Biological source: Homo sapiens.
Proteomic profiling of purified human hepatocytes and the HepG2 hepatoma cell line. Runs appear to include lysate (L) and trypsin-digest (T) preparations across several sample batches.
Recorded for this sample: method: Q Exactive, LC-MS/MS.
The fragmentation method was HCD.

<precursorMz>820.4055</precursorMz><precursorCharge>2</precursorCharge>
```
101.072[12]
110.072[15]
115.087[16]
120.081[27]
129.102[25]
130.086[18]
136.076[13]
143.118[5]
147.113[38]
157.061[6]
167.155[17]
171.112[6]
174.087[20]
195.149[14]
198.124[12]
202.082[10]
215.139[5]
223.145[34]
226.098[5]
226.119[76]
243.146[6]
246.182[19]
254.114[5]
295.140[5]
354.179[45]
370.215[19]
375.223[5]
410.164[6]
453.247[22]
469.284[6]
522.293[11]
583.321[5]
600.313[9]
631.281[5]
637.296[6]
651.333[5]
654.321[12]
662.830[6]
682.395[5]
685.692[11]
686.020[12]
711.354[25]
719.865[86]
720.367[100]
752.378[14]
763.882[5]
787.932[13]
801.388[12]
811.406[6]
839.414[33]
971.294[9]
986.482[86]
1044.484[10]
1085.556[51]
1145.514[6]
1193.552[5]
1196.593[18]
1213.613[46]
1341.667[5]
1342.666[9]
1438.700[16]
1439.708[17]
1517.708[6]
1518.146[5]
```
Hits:
  NSPQQVFSTEFEVK [0.99]
Theoretical neutral mass: 1638.7890 Da
Backbone bonds with an ion: 12 of 13
Protein: Complement C3 (C3, P01024)
Residues: 212-225
Stretches of unproven order: N1-S2
Assignments: 101.072 -> Q immonium; 120.081 -> F immonium; 129.102 -> y1-H2O; 130.086 -> y1-NH3; 147.113 -> y1; 174.087 -> a2; 198.124 -> int PQ-CO; 202.082 -> b2; 226.119 -> int PQ; 246.182 -> y2; 354.179 -> int PQQ; 375.223 -> y3; 410.164 -> b4-NH3; 453.247 -> int PQQV; 522.293 -> y4; 600.313 -> int PQQVF; 637.296 -> b6-NH3; 651.333 -> y5; 654.321 -> b6; 662.830 -> y11-NH3(2+); 711.354 -> y12-NH3(2+); 719.865 -> y12(2+); 720.367 -> y12(2+) M+1; 752.378 -> y6; 801.388 -> b7; 811.406 -> precursor-H2O(2+); 839.414 -> y7; 986.482 -> y8; 1085.556 -> y9; 1196.593 -> y10-NH3; 1213.613 -> y10; 1341.667 -> y11